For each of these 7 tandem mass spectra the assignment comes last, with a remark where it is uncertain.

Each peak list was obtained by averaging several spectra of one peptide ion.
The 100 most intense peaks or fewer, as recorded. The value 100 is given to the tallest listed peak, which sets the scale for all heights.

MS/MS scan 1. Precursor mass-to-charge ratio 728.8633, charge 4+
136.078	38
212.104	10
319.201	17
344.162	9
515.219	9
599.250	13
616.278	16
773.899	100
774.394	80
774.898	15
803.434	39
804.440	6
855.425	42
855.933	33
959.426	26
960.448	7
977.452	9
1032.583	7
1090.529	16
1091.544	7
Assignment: NGPAEFPYTLLYPNTSDTKGDAAGITAK
Confidence in the match: probable
Modified residues: none | Molecular formula: C130H198N32O44 | Residues the ladder does not order: N1-F6, P7-T9, P13-D17, T18-K19, G20-I25, T26-K28
Assignments: 136.08 = imm. Y, 212.10 = PN internal, 319.20 = y3, 515.22 = PNTSD internal, 599.25 = b6-NH3, 616.28 = b6, 773.90 = y16++, 774.39 = y16++ isotope, 774.90 = y16++ 2nd isotope, 803.43 = y9, 804.44 = y9 isotope, 855.43 = y17++, 855.93 = y17++ isotope, 959.43 = b9-H2O, 977.45 = b9, 1032.58 = y11, 1090.53 = b10, 1091.54 = b10 isotope

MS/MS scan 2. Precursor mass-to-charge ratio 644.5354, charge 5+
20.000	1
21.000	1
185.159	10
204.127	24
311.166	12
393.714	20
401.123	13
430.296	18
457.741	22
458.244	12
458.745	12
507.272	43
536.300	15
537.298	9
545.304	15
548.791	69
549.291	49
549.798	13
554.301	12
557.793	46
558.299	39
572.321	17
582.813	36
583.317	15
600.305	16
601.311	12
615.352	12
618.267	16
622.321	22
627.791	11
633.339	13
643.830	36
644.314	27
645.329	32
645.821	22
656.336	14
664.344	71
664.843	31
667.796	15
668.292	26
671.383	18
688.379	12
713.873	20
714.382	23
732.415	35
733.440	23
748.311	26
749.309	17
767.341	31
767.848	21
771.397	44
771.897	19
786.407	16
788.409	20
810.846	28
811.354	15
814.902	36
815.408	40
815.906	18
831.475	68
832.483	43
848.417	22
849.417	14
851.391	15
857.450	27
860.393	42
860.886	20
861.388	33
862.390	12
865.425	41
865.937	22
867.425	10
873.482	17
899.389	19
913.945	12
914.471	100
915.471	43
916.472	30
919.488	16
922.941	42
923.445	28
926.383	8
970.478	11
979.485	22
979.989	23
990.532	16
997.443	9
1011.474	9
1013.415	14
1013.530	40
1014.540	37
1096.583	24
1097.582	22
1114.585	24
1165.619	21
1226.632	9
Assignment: LIHHAVDAGVTFLDTSDVYGPHTNEVLLGK
Confidence in the match: confident
Modified residues: none | Molecular formula: C145H224N38O45 | Protein's organism: Zea mays | Residues the ladder does not order: L1-A5, P21-H22, T23-V26, G29-K30
Assignments: 204.13 = y2, 393.71 = b7++, 430.30 = y4, 457.74 = b9++, 458.24 = b9++ isotope, 458.75 = b9++ 2nd isotope, 507.27 = b10++, 545.30 = y10-H2O++, 548.79 = b11-H2O++, 549.29 = b11-H2O++ isotope, 549.80 = b11-H2O++ 2nd isotope, 554.30 = y10++, 557.79 = b11++, 558.30 = b11++ isotope, 572.32 = b5, 582.81 = y11++, 583.32 = y11++ isotope, 622.32 = b12-H2O++, 664.34 = y12++, 664.84 = y12++ isotope, 671.38 = b6, 713.87 = y13++, 714.38 = y13++ isotope, 771.40 = y14++, 771.90 = y14++ isotope, 786.41 = b7, 814.90 = y15++, 815.41 = y15++ isotope, 815.91 = y15++ 2nd isotope, 857.45 = b8, 865.43 = y16++, 865.94 = y16++ isotope, 873.48 = y8, 913.95 = y17-H2O++, 914.47 = b9, 915.47 = b9 isotope, 916.47 = b9 2nd isotope, 922.94 = y17++, 923.45 = y17++ isotope, 970.48 = y18-H2O++, 979.49 = y18++, 979.99 = y18++ isotope, 1013.53 = b10, 1014.54 = b10 isotope, 1096.58 = b11-H2O, 1097.58 = b11-H2O isotope, 1114.59 = b11

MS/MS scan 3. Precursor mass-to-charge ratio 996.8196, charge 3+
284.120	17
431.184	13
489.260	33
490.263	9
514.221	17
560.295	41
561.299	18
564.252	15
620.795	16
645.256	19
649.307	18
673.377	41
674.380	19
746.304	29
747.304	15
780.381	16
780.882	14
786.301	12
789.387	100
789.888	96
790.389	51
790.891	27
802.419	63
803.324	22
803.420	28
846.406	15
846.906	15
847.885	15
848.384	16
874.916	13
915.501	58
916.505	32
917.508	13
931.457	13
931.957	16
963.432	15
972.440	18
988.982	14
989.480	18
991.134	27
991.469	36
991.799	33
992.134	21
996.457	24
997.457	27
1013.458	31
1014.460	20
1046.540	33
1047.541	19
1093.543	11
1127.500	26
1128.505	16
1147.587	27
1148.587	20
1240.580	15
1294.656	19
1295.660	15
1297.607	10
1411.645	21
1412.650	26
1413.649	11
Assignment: LMN[Deamidated]GNNTGPINLGNPGEFTMLELAENVK
Confidence in the match: likely
Other candidates: LMNGNN[Deamidated]TGPINLGNPGEFTMLELAENVK - unlikely; LMNGN[Deamidated]NTGPINLGNPGEFTMLELAENVK - unlikely
Assignments under the best match: 284.12 = PGE internal, 431.18 = PGEF internal, 489.26 = y4, 490.26 = y4 isotope, 560.30 = y5, 561.30 = y5 isotope, 645.26 = b6, 673.38 = y6, 674.38 = y6 isotope, 746.30 = b7, 747.30 = b7 isotope, 780.38 = y14-H2O++, 780.88 = y14-H2O++ isotope, 786.30 = b8-NH3, 789.39 = y14++, 789.89 = y14++ isotope, 790.39 = y14++ 2nd isotope, 790.89 = y14++ 3rd isotope, 802.42 = y7, 803.32 = b8, 803.42 = y7 isotope, 846.41 = y15++, 846.91 = y15++ isotope, 874.92 = y16++, 915.50 = y8, 916.51 = y8 isotope, 917.51 = y8 2nd isotope, 931.46 = y17++, 931.96 = y17++ isotope, 991.13 = parent-NH3+++, 991.47 = parent-NH3+++ isotope, 991.80 = parent-NH3+++ 2nd isotope, 992.13 = parent-NH3+++ 3rd isotope, 1013.46 = b10, 1014.46 = b10 isotope, 1046.54 = y9, 1047.54 = y9 isotope, 1093.54 = y20++, 1127.50 = b11, 1128.51 = b11 isotope, 1147.59 = y10, 1148.59 = y10 isotope, 1240.58 = b12, 1294.66 = y11, 1295.66 = y11 isotope, 1297.61 = b13, 1411.65 = b14, 1412.65 = b14 isotope, 1413.65 = b14 2nd isotope

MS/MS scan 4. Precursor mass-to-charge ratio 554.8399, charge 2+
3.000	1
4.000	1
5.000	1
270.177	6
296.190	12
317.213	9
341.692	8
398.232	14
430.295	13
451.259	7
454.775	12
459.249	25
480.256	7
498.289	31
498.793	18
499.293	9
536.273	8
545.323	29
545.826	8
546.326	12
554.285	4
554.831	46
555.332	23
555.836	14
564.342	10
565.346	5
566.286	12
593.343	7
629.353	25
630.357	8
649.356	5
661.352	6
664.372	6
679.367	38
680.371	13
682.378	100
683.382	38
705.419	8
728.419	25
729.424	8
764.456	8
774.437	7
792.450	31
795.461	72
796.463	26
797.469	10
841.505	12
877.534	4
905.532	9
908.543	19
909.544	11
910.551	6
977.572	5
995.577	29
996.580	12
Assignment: LSIIHDLLGK
Confidence in the match: confident
Modified residues: none | Molecular formula: C51H89N13O14 | Residues the ladder does not order: G9-K10
Assignments: 296.19 = b3-H2O, 317.21 = y3, 341.69 = y6++, 398.23 = y7++, 430.30 = y4, 451.26 = SIIH internal, 454.78 = y8++, 498.29 = y9++, 498.79 = y9++ isotope, 499.29 = y9++ 2nd isotope, 545.32 = y5, 546.33 = y5 isotope, 554.83 = parent++, 555.33 = parent++ isotope, 555.84 = parent++ 2nd isotope, 564.34 = b5, 565.35 = b5 isotope, 661.35 = b6-H2O, 664.37 = y6-H2O, 679.37 = b6, 680.37 = b6 isotope, 682.38 = y6, 683.38 = y6 isotope, 764.46 = a7, 774.44 = b7-H2O, 792.45 = b7, 795.46 = y7, 796.46 = y7 isotope, 797.47 = y7 2nd isotope, 877.53 = a8, 905.53 = b8, 908.54 = y8, 909.54 = y8 isotope, 910.55 = y8 2nd isotope, 977.57 = y9-H2O, 995.58 = y9, 996.58 = y9 isotope

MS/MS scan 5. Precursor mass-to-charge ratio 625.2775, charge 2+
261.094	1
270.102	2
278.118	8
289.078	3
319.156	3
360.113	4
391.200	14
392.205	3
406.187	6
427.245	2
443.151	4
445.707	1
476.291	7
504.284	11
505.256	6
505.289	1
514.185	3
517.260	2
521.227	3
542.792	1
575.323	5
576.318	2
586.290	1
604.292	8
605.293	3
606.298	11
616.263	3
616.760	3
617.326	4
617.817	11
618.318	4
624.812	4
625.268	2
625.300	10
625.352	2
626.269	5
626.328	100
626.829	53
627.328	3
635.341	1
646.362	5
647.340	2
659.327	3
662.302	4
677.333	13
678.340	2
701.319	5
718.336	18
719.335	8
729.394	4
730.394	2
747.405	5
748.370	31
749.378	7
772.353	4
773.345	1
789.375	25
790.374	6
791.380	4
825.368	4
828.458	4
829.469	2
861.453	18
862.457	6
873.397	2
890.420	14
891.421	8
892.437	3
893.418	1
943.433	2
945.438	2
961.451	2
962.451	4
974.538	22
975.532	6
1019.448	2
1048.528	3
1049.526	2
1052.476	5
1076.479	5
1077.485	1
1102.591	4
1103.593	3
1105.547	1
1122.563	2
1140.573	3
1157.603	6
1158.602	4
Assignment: [Acetyl]-MDATANSDVQR
Confidence in the match: confident
Modified residues: acetylation on the N-terminus | Molecular formula: C48H80N16O21S | Residues the ladder does not order: D8-R11
Assignments: 289.08 = b2, 360.11 = b3, 443.15 = b4-H2O, 445.71 = y8++, 514.19 = b5-H2O, 517.26 = y4, 586.29 = y5-H2O, 604.29 = y5, 605.29 = y5 isotope, 616.26 = parent-H2O++, 616.76 = parent-NH3++, 625.27 = parent++, 701.32 = y6-NH3, 718.34 = y6, 719.34 = y6 isotope, 772.35 = y7-NH3, 773.35 = y7-NH3 isotope, 789.38 = y7, 790.37 = y7 isotope, 791.38 = y7 2nd isotope, 873.40 = y8-NH3, 890.42 = y8, 891.42 = y8 isotope, 892.44 = y8 2nd isotope, 943.43 = y9-H2O, 961.45 = y9, 1076.48 = y10, 1077.49 = y10 isotope

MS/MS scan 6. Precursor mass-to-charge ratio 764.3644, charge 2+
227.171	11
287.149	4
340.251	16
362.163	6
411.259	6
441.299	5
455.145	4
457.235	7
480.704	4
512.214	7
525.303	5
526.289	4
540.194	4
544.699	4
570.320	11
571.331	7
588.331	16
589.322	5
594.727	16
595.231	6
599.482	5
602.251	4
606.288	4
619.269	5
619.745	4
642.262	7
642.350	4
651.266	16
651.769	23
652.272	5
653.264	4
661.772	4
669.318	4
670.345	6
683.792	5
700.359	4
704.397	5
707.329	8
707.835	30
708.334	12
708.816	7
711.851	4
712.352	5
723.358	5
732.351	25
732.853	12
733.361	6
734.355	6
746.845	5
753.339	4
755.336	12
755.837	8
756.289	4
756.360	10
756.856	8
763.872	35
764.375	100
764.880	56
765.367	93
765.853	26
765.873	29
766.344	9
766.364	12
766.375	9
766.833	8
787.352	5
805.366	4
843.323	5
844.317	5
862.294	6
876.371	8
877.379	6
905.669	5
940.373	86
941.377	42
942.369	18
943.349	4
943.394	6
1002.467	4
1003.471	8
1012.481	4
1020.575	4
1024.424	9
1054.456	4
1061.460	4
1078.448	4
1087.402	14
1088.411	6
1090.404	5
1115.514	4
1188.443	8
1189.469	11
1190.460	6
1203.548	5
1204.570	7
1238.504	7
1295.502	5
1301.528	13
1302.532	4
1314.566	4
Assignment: LILTM[Oxidation]PSSM[Oxidation]SMER
Confidence in the match: likely
Other candidates: LILTM[Oxidation]PSSMSM[Oxidation]ER - unlikely
Assignments under the best match: 227.17 = b2, 340.25 = b3, 362.16 = LTM[Oxidation] internal, 441.30 = b4, 570.32 = b5-H2O, 571.33 = b5-H2O isotope, 588.33 = b5, 594.73 = y10++, 595.23 = y10++ isotope, 619.27 = y11-CH4SO++, 642.26 = y11-H2O++, 651.27 = y11++, 651.77 = y11++ isotope, 652.27 = y11++ 2nd isotope, 732.35 = parent-CH4SO++, 732.85 = parent-CH4SO++ isotope, 733.36 = parent-CH4SO++ 2nd isotope, 755.34 = parent-H2O++, 755.84 = parent-H2O++ isotope, 756.29 = y6, 843.32 = y7, 844.32 = y7 isotope, 876.37 = y8-CH4SO, 877.38 = y8-CH4SO isotope, 940.37 = y8, 941.38 = y8 isotope, 942.37 = y8 2nd isotope, 1087.40 = y9, 1088.41 = y9 isotope, 1188.44 = y10, 1301.53 = y11, 1302.53 = y11 isotope

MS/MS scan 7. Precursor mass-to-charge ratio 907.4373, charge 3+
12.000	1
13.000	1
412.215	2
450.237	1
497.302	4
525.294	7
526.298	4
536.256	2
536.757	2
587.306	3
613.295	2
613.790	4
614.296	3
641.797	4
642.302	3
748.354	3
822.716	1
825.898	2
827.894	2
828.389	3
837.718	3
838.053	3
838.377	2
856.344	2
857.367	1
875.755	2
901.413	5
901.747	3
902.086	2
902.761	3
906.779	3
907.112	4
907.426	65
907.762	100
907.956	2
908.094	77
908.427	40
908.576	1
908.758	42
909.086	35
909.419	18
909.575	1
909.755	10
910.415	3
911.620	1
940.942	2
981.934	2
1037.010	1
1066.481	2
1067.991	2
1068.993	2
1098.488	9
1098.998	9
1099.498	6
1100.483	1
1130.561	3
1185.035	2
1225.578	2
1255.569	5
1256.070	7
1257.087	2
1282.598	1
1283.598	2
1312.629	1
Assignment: PISGGIPHC[Carbamidomethyl]FPQFGPGPMQQHGFAR
Confidence in the match: probable
Modified residues: carbamidomethylation on C9 | Molecular formula: C123H178N36O31S2 | Residues the ladder does not order: P1-I2, S3-G5, P7-C9, P11-F13, P15-G16, P17-Q20, G22-R25
Assignments: 412.22 = b5, 450.24 = y4, 497.30 = a6, 525.29 = b6, 526.30 = b6 isotope, 536.26 = y9++, 536.76 = y9++ isotope, 587.31 = y5, 613.30 = y11++, 613.79 = y11++ isotope, 614.30 = y11++ 2nd isotope, 641.80 = y12++, 642.30 = y12++ isotope, 748.35 = b14++, 827.89 = y15++, 828.39 = y15++ isotope, 901.41 = y16++, 907.43 = parent+++, 907.76 = parent+++ isotope, 908.09 = parent+++ 2nd isotope, 908.43 = parent+++ 3rd isotope, 1066.48 = b10, 1098.49 = y19++, 1099.00 = y19++ isotope, 1099.50 = y19++ 2nd isotope, 1225.58 = y11, 1255.57 = y23++, 1256.07 = y23++ isotope, 1282.60 = y12, 1283.60 = y12 isotope

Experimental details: Origin (species): Zea mays. The experiment used CID for fragmentation.